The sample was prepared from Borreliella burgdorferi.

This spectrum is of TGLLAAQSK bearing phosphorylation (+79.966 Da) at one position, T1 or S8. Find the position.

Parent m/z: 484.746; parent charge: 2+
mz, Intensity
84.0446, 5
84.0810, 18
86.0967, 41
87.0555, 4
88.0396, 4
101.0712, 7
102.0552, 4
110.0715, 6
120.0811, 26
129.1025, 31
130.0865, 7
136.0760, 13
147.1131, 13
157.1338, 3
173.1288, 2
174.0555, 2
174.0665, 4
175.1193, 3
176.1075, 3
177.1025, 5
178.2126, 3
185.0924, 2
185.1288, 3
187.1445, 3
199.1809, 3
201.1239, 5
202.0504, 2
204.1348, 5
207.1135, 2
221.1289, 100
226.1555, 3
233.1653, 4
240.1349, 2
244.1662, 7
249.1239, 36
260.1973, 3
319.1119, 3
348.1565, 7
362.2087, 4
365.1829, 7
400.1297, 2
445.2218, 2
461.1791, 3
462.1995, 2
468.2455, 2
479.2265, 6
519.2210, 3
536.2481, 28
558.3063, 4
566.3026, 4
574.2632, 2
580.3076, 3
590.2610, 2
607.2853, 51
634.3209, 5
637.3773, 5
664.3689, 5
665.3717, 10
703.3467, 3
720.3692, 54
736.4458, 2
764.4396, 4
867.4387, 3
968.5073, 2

The assignment to T1 agrees with y3 at 362.2087, b5 at 536.2481 and b6 at 607.2853, while the assignment to S8 does not. T(+79.97)GLLAAQSK, with T1 as the site.

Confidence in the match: highly likely
Other possibilities: TGLLAAQS(+79.97)K [less likely]
Ion assignments, assuming the first:
147.1131  y1
362.2087  y3
536.2481  b5
607.2853  b6
129.1025  y1-H2O
130.0865  y1-NH3
637.3773  b7-H3PO4
84.0446  imm Q-NH3
84.0810  imm K-NH3
86.0967  imm L/I
101.0712  imm Q